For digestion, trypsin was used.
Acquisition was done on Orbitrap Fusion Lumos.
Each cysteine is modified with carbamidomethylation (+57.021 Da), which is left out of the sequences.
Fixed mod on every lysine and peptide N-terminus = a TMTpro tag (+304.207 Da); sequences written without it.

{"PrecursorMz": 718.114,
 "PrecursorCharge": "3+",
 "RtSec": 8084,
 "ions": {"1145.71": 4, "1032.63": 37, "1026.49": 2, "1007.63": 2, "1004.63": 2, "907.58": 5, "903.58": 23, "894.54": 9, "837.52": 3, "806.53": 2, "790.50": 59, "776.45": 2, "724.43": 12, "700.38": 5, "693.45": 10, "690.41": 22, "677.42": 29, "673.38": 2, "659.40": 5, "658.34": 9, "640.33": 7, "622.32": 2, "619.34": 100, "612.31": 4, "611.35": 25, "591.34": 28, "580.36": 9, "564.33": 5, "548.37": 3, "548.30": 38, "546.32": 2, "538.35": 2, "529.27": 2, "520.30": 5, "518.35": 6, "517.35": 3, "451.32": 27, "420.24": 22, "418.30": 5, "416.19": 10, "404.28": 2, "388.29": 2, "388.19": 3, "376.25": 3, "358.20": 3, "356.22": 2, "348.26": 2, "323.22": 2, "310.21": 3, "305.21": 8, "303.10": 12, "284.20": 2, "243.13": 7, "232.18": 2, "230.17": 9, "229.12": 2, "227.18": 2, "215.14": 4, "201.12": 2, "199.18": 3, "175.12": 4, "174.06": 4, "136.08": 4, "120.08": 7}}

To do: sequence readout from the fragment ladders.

Taking the precursor at m/z 718.114 with its charge of 3+, we get a neutral mass of 2151.320 Da.

y series, read from the C-terminus, beginning at water plus a proton (19.018):
y1 451.32: +432.30 = K(+304.21)
y2 611.35: +160.03 = C(+57.02)
y3 724.43: +113.08 = L/I
y4 837.52: +113.09 = L/I
y5 894.54: +57.02 = G
y6 1007.63: +113.09 = L/I
Taking the last y ion from MH+ leaves 1144.70 = an unassigned stretch

We read the b series from the N-terminus, starting from a proton (1.007):
b1 376.25: +375.24 = A with the terminal +304.21
b3 564.33: +188.08 = possibly G + M, or S + T
b4 677.42: +113.09 = L/I
b5 790.50: +113.08 = L/I
b6 903.58: +113.08 = L/I
b7 1032.63: +129.05 = E
b8 1145.71: +113.08 = L/I

Result: A(188.08 Da)LLLELLGLLCK, incomplete where a mass is shown. L is written for L/I.

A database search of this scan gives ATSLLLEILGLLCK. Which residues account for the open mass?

The gap of 188.08 is TS, calculated 188.080.
Its calculated mass is 2151.320 Da, and the precursor gives 2151.320.

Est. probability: 0.99
Marked peaks: 284.20 = int(ILG), 305.21 = whole tag, 348.26 = a1, 356.22 = int(LLE), 376.25 = b1, 451.32 = y1, 546.32 = b3-H2O, 564.33 = b3, 611.35 = y2, 659.40 = b4-H2O, 677.42 = b4, 724.43 = y3, 790.50 = b5, 837.52 = y4, 894.54 = y5, 903.58 = b6, 1004.63 = a7, 1007.63 = y6, 1032.63 = b7, 1145.71 = b8